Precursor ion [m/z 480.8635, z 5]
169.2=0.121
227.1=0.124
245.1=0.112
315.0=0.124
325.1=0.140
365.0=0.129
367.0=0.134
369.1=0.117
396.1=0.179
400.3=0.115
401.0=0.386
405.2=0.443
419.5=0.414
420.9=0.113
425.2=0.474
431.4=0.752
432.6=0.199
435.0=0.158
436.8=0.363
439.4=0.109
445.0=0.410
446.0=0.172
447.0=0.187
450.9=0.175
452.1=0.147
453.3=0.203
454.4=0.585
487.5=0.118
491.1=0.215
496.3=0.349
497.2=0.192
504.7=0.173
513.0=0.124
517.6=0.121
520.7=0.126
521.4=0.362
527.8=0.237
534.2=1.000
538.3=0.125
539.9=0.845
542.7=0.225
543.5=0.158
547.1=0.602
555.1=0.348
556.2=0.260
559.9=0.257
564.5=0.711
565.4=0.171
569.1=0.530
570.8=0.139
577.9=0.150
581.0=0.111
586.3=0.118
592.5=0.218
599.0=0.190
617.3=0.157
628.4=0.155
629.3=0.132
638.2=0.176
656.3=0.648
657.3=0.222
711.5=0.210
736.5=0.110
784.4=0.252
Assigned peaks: y8++ (496.3) | y10+++ (431.4) | y13+++ (539.9) | b6 (656.3) | b7 (784.4) | b9++ (491.1) | b10++ (555.1) | b11+++ (425.2) | y4-H2O (453.3) | b6 iso1 (657.3)
Call: DTVRALKPVEYHTMC[+57.0215]KPVKK (90%)
Modified residues: carbamidomethylation on C15
Precursor mass error: -0.3 ppm
Share of listed intensity explained: 26%
Bonds covered: 6 of 19
Organism: Schizosaccharomyces pombe
Observed mass: 2399.281 Da

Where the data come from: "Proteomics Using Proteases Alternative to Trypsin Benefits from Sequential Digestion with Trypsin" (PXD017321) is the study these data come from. Material from Schizosaccharomyces pombe OY26 was analysed. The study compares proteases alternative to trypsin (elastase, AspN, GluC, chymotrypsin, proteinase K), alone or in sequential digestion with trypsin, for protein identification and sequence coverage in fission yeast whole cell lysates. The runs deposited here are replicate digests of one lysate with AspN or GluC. Sample conditions: strain: oy26; material: whole cell lysate; extract: in-gel digest with AspN. Proteins were proteolysed with Asp-N. Instrument: LTQ Orbitrap Elite (fragmentation by CID). Fragment masses are of low resolution, good to about 0.5 m/z.